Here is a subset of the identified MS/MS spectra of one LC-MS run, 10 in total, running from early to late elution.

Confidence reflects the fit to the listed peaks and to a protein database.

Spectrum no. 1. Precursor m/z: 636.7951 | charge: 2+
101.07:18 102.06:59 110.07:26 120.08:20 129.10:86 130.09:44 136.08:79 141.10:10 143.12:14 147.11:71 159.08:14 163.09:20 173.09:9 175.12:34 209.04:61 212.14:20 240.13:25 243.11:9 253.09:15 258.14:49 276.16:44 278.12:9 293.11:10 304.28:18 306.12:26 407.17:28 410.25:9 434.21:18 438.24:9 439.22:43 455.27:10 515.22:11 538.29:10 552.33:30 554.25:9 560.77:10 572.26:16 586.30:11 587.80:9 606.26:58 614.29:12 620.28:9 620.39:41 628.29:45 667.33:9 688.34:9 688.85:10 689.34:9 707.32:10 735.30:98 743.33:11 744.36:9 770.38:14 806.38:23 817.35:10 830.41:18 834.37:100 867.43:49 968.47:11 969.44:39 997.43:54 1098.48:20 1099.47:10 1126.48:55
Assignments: [(147.11, "y1 +K"), (276.16, "y2 +E"), (439.22, "y3 +Y"), (667.33, "y5 +EV"), (434.21, "b4"), (606.26, "b6 +GD"), (735.30, "b7 +E"), (834.37, "b8 +V"), (997.43, "b9 +Y"), (1126.48, "b10 +E"), (129.10, "y1-H2O"), (130.09, "y1-NH3"), (258.14, "y2-H2O"), (817.35, "b8-NH3"), (806.38, "a8"), (969.44, "a9"), (1098.48, "a10"), (628.29, "precursor-NH3++"), (293.11, "internal YE"), (102.06, "imm E"), (136.08, "imm Y")]
Proposed peptide: RGGYGDEVYEK
Chance of being right: 0.99
Alternative assignments: none
Molecular formula: C55H81N15O20
Precursor error: -2.0 ppm
Backbone bonds with an ion: 6 of 10
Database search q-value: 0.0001

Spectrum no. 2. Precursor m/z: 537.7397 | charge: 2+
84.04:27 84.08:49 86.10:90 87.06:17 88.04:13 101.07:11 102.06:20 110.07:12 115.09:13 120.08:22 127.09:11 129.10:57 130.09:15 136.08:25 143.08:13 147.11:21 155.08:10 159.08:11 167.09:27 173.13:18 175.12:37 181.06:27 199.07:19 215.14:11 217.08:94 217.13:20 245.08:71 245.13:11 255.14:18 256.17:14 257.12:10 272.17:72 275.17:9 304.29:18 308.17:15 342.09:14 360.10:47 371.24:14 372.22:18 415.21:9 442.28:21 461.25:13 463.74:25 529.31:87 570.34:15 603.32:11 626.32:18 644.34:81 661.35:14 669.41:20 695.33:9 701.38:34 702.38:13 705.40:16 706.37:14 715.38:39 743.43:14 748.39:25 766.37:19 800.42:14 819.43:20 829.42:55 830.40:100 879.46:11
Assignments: [(175.12, "y1 +R"), (272.17, "y2 +P"), (371.24, "y3 +V"), (442.28, "y4 +A"), (529.31, "y5 +S"), (644.34, "y6 +D"), (715.38, "y7 +A"), (830.40, "y8 +D"), (245.08, "b2 +DE"), (360.10, "b3 +D"), (255.14, "y2-NH3"), (342.09, "b3-H2O"), (88.04, "a1"), (217.08, "a2"), (159.08, "internal SA"), (84.04, "imm E-H2O"), (102.06, "imm E")]
Proposed peptide: DEDADSAVPR
Chance of being right: 0.99
Alternative assignments: none
Molecular formula: C42H67N13O20
Precursor error: +2.2 ppm
Backbone bonds with an ion: 8 of 9
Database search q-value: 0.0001
Probably mixed in: AALASTVAQSR (2+), giving b2 143.08, b3 256.17, y4 461.25, y7 748.39, y8 819.43

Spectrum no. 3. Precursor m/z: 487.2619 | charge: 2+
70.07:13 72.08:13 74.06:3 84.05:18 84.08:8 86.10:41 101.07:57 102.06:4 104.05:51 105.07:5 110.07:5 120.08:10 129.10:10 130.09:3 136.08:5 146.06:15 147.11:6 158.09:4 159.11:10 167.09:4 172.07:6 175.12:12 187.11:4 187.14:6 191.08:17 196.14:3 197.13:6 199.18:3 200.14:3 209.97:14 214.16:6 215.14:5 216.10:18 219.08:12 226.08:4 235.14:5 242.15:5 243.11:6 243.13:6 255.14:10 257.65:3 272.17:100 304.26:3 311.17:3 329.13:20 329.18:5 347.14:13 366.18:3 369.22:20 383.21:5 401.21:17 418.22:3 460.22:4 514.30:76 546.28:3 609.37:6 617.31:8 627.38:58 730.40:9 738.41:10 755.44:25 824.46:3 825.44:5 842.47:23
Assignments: [(175.12, "y1 +R"), (272.17, "y2 +P"), (401.21, "y3 +E"), (514.30, "y4 +L"), (257.65, "y4++"), (627.38, "y5 +I"), (755.44, "y6 +Q"), (842.47, "y7 +S"), (219.08, "b2 +MS"), (347.14, "b3 +Q"), (460.22, "b4 +I"), (158.09, "y1-NH3"), (255.14, "y2-NH3"), (383.21, "y3-H2O"), (609.37, "y5-H2O"), (738.41, "y6-NH3"), (369.22, "y6-H2O++"), (824.46, "y7-H2O"), (825.44, "y7-NH3"), (329.13, "b3-H2O"), (191.08, "a2"), (214.16, "internal QI-CO"), (215.14, "internal LE-CO"), (216.10, "internal SQ"), (242.15, "internal QI"), (243.13, "internal LE"), (311.17, "internal SQI-H2O"), (329.18, "internal SQI"), (70.07, "imm P"), (84.05, "imm E-H2O"), (86.10, "imm L/I"), (101.07, "imm Q"), (102.06, "imm E"), (104.05, "imm M")]
Proposed peptide: MSQILEPR
Chance of being right: 0.99
Alternative assignments: none
Molecular formula: C41H72N12O13S
Precursor error: +3.1 ppm
Backbone bonds with an ion: 7 of 7
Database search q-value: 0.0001

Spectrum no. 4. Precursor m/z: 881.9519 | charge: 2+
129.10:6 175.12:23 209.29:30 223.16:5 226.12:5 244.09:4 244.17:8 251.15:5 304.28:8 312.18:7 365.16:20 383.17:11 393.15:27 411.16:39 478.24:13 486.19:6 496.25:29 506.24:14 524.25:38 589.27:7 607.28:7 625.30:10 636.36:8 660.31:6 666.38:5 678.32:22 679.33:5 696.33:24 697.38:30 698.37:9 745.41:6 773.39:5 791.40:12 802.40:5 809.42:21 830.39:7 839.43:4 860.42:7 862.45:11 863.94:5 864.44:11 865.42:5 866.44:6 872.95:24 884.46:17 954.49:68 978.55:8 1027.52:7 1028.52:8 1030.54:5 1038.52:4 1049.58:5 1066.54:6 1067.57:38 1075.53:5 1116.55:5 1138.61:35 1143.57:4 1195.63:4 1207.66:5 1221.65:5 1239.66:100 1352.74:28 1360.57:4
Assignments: [(175.12, "y1 +R"), (312.18, "y2 +H"), (697.38, "y6"), (954.49, "y8 +AW"), (1067.57, "y9 +I"), (1138.61, "y10 +A"), (1239.66, "y11 +T"), (1352.74, "y12 +I"), (745.41, "y13++ +H"), (411.16, "b4"), (524.25, "b5 +I"), (625.30, "b6 +T"), (696.33, "b7 +A"), (809.42, "b8 +I"), (1066.54, "b10 +AW"), (1221.65, "y11-H2O"), (393.15, "b4-H2O"), (506.24, "b5-H2O"), (607.28, "b6-H2O"), (678.32, "b7-H2O"), (791.40, "b8-H2O"), (383.17, "a4"), (496.25, "a5"), (872.95, "precursor-H2O++"), (223.16, "internal HI-CO"), (251.15, "internal HI")]
Proposed peptide: EGSHITAIAWGTQVHR
Chance of being right: 0.99
Alternative assignments: none
Molecular formula: C77H119N25O23
Precursor error: -1.0 ppm
Backbone bonds with an ion: 9 of 15
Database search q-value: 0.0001

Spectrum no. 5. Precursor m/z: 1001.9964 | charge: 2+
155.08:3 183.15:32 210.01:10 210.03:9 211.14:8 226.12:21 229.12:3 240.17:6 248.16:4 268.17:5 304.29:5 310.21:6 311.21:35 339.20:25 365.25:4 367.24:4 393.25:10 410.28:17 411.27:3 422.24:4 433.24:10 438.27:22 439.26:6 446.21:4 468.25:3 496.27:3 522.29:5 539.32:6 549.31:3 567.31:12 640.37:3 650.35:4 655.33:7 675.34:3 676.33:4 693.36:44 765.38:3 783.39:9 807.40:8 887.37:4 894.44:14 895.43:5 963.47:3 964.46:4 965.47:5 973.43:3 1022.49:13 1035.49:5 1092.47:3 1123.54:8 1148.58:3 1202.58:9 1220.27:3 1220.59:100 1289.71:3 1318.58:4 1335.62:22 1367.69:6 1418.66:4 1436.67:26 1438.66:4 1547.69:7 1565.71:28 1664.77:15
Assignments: [(248.16, "y2 +TK"), (433.24, "y4 +GQ"), (693.36, "y6 +PY"), (807.40, "y7 +N"), (894.44, "y8 +S"), (965.47, "y9 +A"), (1022.49, "y10 +G"), (1123.54, "y11 +T"), (1220.59, "y12 +P"), (1335.62, "y13 +D"), (1436.67, "y14 +T"), (1565.71, "y15 +E"), (1664.77, "y16 +V"), (226.12, "b3 +AGP"), (339.20, "b4 +I"), (438.27, "b5 +V"), (567.31, "b6 +E"), (783.39, "b8 +TD"), (675.34, "y6-H2O"), (676.33, "y6-NH3"), (1202.58, "y12-H2O"), (1418.66, "y14-H2O"), (1547.69, "y15-H2O"), (549.31, "b6-H2O"), (650.35, "b7-H2O"), (765.38, "b8-H2O"), (311.21, "a4"), (410.28, "a5"), (539.32, "a6"), (155.08, "internal GP"), (183.15, "internal PI-CO"), (211.14, "internal PI"), (229.12, "internal VE"), (268.17, "internal GPI"), (310.21, "internal PIV"), (367.24, "internal GPIV"), (446.21, "internal PYGQ"), (655.33, "internal PIVETD")]
Proposed peptide: AGPIVETDPTGASNPYGQTK
Chance of being right: 0.99
Alternative assignments: none
Molecular formula: C86H135N23O32
Precursor error: +6.9 ppm
Backbone bonds with an ion: 14 of 19
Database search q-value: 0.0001

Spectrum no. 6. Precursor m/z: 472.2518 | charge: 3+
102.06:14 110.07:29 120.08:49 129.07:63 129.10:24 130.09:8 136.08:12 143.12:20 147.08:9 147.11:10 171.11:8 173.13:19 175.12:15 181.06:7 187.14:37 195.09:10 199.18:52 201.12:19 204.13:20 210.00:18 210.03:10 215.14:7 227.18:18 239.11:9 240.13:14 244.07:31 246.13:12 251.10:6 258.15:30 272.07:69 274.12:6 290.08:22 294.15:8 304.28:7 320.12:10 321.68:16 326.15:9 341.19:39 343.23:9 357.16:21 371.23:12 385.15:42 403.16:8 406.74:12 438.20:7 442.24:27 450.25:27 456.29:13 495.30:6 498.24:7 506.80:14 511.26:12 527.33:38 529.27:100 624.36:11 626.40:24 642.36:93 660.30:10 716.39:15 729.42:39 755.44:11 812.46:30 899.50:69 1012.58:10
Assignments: [(147.11, "y1 +K"), (204.13, "y2 +G"), (341.19, "y3 +H"), (442.24, "y4 +T"), (529.27, "y5 +S"), (642.36, "y6 +L"), (321.68, "y6++"), (755.44, "y7 +L"), (812.46, "y8 +G"), (406.74, "y8++"), (899.50, "y9 +S"), (450.25, "y9++"), (1012.58, "y10 +L"), (506.80, "y10++"), (290.08, "b2 +EC(cam)"), (403.16, "b3 +I"), (660.30, "b6 +LSG"), (129.10, "y1-H2O"), (130.09, "y1-NH3"), (511.26, "y5-H2O"), (272.07, "b2-H2O"), (385.15, "b3-H2O"), (498.24, "b4-H2O"), (102.06, "a1"), (143.12, "internal GL-CO"), (171.11, "internal GL"), (173.13, "internal LS-CO"), (195.09, "internal HG"), (199.18, "internal IL-CO"), (201.12, "internal LS"), (227.18, "internal IL"), (239.11, "internal TH"), (240.13, "internal LSG-H2O"), (246.13, "internal C(cam)I-CO"), (258.15, "internal LSG"), (274.12, "internal C(cam)I"), (326.15, "internal STH"), (371.23, "internal ILSG"), (110.07, "imm H")]
Proposed peptide: EC(cam)ILSGLLSTHGK
Chance of being right: 0.99
Alternative assignments: none
Molecular formula: C60H103N17O20S
Precursor error: +3.5 ppm
Backbone bonds with an ion: 11 of 12
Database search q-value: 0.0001

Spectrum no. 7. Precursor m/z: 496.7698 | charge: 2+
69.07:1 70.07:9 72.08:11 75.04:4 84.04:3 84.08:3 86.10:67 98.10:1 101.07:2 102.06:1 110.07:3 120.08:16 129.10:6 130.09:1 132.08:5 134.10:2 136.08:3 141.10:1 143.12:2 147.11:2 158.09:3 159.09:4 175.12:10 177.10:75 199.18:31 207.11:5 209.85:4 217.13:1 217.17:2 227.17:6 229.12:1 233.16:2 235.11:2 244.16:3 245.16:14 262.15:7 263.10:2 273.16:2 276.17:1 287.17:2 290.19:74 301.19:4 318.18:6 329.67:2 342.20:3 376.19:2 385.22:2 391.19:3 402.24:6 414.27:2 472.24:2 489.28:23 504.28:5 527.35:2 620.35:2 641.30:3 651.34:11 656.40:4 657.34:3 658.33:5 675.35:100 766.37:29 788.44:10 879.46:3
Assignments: [(175.12, "y1 +R"), (262.15, "y2 +S"), (391.19, "y3 +E"), (504.28, "y4 +L"), (651.34, "y5 +F"), (766.37, "y6 +D"), (879.46, "y7 +I"), (227.17, "b2 +LI"), (342.20, "b3 +D"), (158.09, "y1-NH3"), (199.18, "a2"), (376.19, "internal IDF"), (84.04, "imm E-H2O"), (86.10, "imm L/I"), (102.06, "imm E"), (120.08, "imm F")]
Proposed peptide: LIDFLESR
Chance of being right: 0.90
Alternative assignments: none
Molecular formula: C45H73N11O14
Precursor error: -8.9 ppm
Backbone bonds with an ion: 7 of 7
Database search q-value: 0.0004

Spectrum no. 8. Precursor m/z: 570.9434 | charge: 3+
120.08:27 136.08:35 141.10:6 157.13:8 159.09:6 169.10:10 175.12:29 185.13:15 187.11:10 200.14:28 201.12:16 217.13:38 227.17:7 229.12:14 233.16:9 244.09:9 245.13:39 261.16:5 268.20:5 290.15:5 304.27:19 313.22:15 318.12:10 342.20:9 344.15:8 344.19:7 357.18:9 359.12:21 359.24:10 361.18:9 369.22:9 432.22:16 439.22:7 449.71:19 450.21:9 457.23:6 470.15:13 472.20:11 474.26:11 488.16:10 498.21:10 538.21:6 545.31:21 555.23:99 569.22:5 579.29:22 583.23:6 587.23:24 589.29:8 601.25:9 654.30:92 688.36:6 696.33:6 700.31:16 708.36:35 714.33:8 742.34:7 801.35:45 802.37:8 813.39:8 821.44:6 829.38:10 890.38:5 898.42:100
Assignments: [(175.12, "y1 +R"), (498.21, "y3 +YC(cam)"), (555.23, "y4 +G"), (654.30, "y5 +V"), (898.42, "y7 +PF"), (449.71, "y7++"), (229.12, "b2 +VE"), (344.15, "b3 +D"), (472.20, "b4 +Q"), (587.23, "b5 +D"), (700.31, "b6 +L"), (813.39, "b7 +L"), (318.12, "y2-NH3"), (538.21, "y4-NH3"), (569.22, "b5-H2O"), (201.12, "a2"), (217.13, "internal PF-CO"), (227.17, "internal LL"), (244.09, "internal DQ"), (245.13, "internal PF"), (342.20, "internal DLL"), (344.19, "internal PFV"), (357.18, "internal QDL"), (359.12, "internal DQD"), (488.16, "internal EDQD"), (120.08, "imm F"), (136.08, "imm Y")]
Proposed peptide: VEDQDLLPFVGYC(cam)R
Chance of being right: 0.99
Alternative assignments: none
Molecular formula: C76H115N19O24S
Precursor error: +0.0 ppm
Backbone bonds with an ion: 10 of 13
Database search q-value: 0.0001
Probably mixed in: LALPAVGMGASYFAADR (3+), giving b2 185.13, y2 290.15, y3 361.18, y4 432.22, y5 579.29, y7 829.38

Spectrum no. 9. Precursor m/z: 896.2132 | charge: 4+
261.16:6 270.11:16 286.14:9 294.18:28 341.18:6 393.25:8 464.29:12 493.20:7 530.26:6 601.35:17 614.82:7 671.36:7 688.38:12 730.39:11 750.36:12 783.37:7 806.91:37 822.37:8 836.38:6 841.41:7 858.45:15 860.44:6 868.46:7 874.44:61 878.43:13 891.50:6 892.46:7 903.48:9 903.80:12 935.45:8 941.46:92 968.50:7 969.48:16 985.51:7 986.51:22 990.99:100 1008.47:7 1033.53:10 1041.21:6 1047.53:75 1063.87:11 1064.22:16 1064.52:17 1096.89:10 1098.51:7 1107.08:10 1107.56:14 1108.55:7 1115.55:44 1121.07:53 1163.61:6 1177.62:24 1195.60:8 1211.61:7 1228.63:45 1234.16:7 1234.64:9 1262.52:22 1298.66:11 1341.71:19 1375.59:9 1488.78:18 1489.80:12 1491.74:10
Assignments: [(294.18, "y2 +FK"), (393.25, "y3 +V"), (464.29, "y4 +A"), (601.35, "y5 +H"), (730.39, "y6 +E"), (858.45, "y7 +Q"), (986.51, "y8 +Q"), (1115.55, "y9 +E"), (1228.63, "y10 +L"), (614.82, "y10++"), (1341.71, "y11 +I"), (671.36, "y11++"), (1488.78, "y12 +F"), (985.51, "y17++"), (1163.61, "y20++ +NEI"), (903.48, "y23+++ +ERP"), (688.38, "b6"), (874.44, "b8 +AD"), (750.36, "b13++"), (806.91, "b14++ +I"), (941.46, "b17++ +PGD"), (990.99, "b18++ +V"), (1047.53, "b19++ +I"), (1121.07, "b20++ +F"), (1177.62, "b21++ +I"), (1234.16, "b22++ +L"), (1298.66, "b23++ +E"), (1063.87, "b28+++"), (1096.89, "b29+++ +V"), (841.41, "y7-NH3"), (968.50, "y8-H2O"), (969.48, "y8-NH3"), (1098.51, "y9-NH3"), (1211.61, "y10-NH3"), (261.16, "internal IF"), (270.11, "internal PGD")]
Proposed peptide: VIFRGDADERPNEIPGDVIFILEQQEHAVFK
Chance of being right: 0.99
Alternative assignments: none
Molecular formula: C162H249N43O49
Precursor error: -2.2 ppm
Backbone bonds with an ion: 18 of 30
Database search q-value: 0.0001

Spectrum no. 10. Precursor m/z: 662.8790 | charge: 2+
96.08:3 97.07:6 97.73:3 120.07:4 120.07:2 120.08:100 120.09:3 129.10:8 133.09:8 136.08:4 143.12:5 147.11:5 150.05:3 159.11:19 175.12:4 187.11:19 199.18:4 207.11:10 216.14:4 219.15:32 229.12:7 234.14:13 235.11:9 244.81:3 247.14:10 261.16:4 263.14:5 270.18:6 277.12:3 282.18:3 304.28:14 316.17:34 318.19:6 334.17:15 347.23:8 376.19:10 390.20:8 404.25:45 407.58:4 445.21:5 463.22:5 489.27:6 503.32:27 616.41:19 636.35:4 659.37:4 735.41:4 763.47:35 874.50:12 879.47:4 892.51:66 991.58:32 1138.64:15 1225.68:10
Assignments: [(147.11, "y1 +K"), (234.14, "y2 +S"), (347.23, "y3 +L"), (404.25, "y4 +G"), (503.32, "y5 +V"), (616.41, "y6 +L"), (763.47, "y7 +F"), (892.51, "y8 +E"), (991.58, "y9 +V"), (1138.64, "y10 +F"), (1225.68, "y11 +S"), (187.11, "b2 +VS"), (334.17, "b3 +F"), (129.10, "y1-H2O"), (216.14, "y2-H2O"), (874.50, "y8-H2O"), (316.17, "b3-H2O"), (159.11, "a2"), (207.11, "internal SF-CO"), (219.15, "internal FV-CO"), (229.12, "internal VE"), (235.11, "internal SF"), (247.14, "internal FV"), (261.16, "internal FL"), (270.18, "internal LVG"), (277.12, "internal EF"), (376.19, "internal FVE"), (390.20, "internal EFL"), (463.22, "internal SFVE"), (489.27, "internal VEFL"), (120.08, "imm F")]
Proposed peptide: VSFVEFLVGLSK
Chance of being right: 0.99
Alternative assignments: none
Molecular formula: C64H101N13O17
Precursor error: -0.3 ppm
Backbone bonds with an ion: 11 of 11
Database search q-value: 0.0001

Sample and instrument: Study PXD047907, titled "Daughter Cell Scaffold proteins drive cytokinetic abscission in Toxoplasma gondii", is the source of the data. Sampled organism(s): Toxoplasma gondii GT1. Experimental condition: material: tachyzoites. Protease used: trypsin. Tandem mass spectra were obtained on Q Exactive.